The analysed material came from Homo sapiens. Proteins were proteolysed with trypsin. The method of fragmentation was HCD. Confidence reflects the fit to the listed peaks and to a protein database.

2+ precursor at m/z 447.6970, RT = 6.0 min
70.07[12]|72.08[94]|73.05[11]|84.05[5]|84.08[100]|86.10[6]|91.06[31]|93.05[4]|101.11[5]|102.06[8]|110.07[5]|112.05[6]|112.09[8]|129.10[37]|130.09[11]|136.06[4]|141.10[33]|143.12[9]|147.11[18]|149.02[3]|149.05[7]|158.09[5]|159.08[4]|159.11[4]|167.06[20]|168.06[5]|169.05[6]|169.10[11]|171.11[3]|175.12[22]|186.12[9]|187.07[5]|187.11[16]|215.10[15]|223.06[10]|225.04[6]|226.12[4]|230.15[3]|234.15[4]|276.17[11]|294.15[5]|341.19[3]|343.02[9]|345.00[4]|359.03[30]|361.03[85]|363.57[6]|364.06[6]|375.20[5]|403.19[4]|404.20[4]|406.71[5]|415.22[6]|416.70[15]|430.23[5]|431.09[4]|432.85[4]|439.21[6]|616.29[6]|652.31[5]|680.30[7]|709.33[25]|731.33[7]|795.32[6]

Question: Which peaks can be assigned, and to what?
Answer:
147.11: y1
294.15: y2
680.30: y5
795.32: y6
215.10: b2
129.10: y1-H2O
130.09: y1-NH3
230.15: y2-CH4SO
404.20: y3-H2O
616.29: y5-CH4SO
731.33: y6-CH4SO
187.11: a2
72.08: immonium V
84.05: immonium E-H2O
84.08: immonium K-NH3
101.11: immonium K
102.06: immonium E

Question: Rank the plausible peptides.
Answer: VDEEQM[+15.9949]K
Chance of being right: 0.99
Could also be: none close

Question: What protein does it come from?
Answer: X-ray repair cross-complementing protein 5 (XRCC5, P13010), residues 326 to 332.

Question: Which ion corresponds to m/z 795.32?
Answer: The signal at m/z 795.32 corresponds to y6, namely the last 6 residues (DEEQMK), charge 1+.

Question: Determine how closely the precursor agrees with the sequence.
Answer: By calculation the m/z is 447.6973, which means an error of -0.7 ppm.

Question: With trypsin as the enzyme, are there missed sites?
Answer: Zero missed sites.